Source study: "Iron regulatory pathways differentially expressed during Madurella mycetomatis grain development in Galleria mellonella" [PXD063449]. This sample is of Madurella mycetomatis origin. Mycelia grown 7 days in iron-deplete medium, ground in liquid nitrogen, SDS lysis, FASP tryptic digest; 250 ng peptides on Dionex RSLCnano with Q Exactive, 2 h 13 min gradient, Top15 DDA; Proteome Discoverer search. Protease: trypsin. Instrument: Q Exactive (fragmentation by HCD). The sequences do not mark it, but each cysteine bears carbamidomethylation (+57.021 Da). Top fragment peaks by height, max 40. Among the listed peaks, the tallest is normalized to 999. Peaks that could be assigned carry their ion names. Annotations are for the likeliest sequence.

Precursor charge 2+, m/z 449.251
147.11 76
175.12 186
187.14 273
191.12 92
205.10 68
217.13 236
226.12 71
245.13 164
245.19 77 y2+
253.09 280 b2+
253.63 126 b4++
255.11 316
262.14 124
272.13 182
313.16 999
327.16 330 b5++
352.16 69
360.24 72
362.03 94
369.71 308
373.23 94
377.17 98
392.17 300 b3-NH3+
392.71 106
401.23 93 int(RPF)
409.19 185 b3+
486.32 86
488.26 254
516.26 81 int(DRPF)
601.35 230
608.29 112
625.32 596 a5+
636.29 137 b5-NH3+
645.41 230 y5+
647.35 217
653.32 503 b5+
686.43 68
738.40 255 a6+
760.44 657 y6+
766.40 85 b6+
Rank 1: HDRPFLL
How sure: very high, 99%
Lower-ranked matches: nothing close
Molecular formula: C42H64N12O10
Monoisotopic mass: 896.4868 Da
Share of listed intensity explained: 46%
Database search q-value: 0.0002
Source protein: peptidylprolyl isomerase (MMYC01_201904, A0A175WBJ4)
Neutral mass: 896.487 Da
Cleavage: one end was not made by the enzyme